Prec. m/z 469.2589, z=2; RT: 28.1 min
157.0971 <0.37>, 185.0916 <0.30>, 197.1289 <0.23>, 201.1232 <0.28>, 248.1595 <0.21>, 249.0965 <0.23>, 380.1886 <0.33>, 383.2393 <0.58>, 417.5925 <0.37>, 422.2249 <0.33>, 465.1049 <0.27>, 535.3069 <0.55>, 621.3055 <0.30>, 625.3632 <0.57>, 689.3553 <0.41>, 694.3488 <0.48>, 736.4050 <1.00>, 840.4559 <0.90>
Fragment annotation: y3 +HVK 383.24; y5 +LE 625.36; y7 +SQ 840.46; b2 +PS 185.09; y6-NH3 736.41; a2 157.10
Best match: PSQLEHVK (98%)
Molecular formula: C41H68N12O13
Cleavages seen: 4 of 7
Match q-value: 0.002
Measured neutral mass: 936.503 Da
Order not fixed by the main ion series: L4-E5, H6-K8

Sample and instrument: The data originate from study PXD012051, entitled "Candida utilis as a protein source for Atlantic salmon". Sampled organism(s): Salmo salar. Digestion was done with trypsin. Note that the instrument was Q Exactive.